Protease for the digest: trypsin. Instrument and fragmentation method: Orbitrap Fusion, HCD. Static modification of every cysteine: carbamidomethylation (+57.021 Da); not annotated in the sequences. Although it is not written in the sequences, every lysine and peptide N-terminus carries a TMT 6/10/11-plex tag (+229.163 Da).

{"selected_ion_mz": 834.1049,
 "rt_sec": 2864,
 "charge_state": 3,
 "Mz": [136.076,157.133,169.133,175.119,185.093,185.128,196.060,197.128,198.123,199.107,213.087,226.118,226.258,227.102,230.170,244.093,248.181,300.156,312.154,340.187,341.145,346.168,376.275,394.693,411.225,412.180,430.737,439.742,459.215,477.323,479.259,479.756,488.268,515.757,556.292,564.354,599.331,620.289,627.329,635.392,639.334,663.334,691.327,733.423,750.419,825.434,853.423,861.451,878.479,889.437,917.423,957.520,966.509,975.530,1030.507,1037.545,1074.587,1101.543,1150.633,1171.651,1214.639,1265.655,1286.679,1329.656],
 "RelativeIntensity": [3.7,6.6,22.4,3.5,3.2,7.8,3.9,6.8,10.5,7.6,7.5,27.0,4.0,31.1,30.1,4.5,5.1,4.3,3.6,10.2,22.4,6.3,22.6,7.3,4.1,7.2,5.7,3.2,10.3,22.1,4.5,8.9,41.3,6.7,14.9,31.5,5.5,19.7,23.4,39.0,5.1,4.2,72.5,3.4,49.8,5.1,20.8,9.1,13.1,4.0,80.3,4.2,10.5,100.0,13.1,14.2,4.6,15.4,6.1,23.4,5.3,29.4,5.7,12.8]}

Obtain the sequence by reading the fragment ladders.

Charge 3+ and m/z 834.1049 put the neutral mass of the precursor at 2499.293 Da.

y series, read from the C-terminus, starting from water plus a proton (19.018):
y1 376.275: +357.257 = K(+229.16)
y2 477.323: +101.048 = T
y3 564.354: +87.031 = S
y4 635.392: +71.038 = A
y5 750.419: +115.027 = D
y6 878.479: +128.060 = Q
y7 975.530: +97.051 = P
y9 1171.651: +196.121 = possibly P + V (order not shown)
y10 1286.679: +115.028 = D
Last y ion to MH+: 1213.62 = a gap that this step does not resolve

b series, read from the N-terminus, starting from a proton (1.007):
b? 620.289: +619.282 = a gap that this step does not resolve
b? 691.327: +71.038 = A
b? 917.423: +226.096 = possibly E + P (order not shown)
b? 1030.507: +113.084 = L/I
b? 1101.543: +71.036 = A
b? 1214.639: +113.096 = L/I
b? 1329.656: +115.017 = D

Together the steps give {619.282}A{226.096}LALD{196.121}PQDASTK, with each open stretch written as its mass. Mass does not tell L from I, so L stands for either.

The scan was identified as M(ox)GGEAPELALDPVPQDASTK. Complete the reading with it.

619.282 Da is (tmt)-M(ox)GGE, whose residues add up to 619.284.
226.096 Da is PE, whose residues add up to 226.095.
196.121 Da is PV, whose residues add up to 196.121.
Its calculated mass is 2499.293 Da, and the precursor gives 2499.293.

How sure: high
Ion assignments:
ion	m/z
int(LA-CO)	157.133
int(PV-CO)	169.133
int(DP-CO)	185.093
int(LA)	185.128
int(PV)	197.128
int(PQ-CO)	198.123
int(PE-CO)	199.107
int(DP)	213.087
int(PQ)	226.118
int(PE)	227.102
intact tag	230.170
int(QD)	244.093
int(ALD)	300.156
int(DPV)	312.154
int(PEL)	340.187
int(PQD)	341.145
y1	376.275
int(APEL)	411.225
int(PQDA)	412.180
y6-H2O 2+	430.737
y6 2+	439.742
y2	477.323
y7-H2O 2+	479.259
y7-NH3 2+	479.756
y7 2+	488.268
b4-CH4SO	556.292
y3	564.354
b4	620.289
b5-CH4SO	627.329
y4	635.392
int(PELALD)	639.334
a5	663.334
b5	691.327
y5	750.419
b7-CH4SO	853.423
y6-NH3	861.451
y6	878.479
b7	917.423
y7-H2O	957.520
b8-CH4SO	966.509
y7	975.530
b8	1030.507
b9-CH4SO	1037.545
b9	1101.543
b10-CH4SO	1150.633
y9	1171.651
b10	1214.639
b11-CH4SO	1265.655
y10	1286.679
b11	1329.656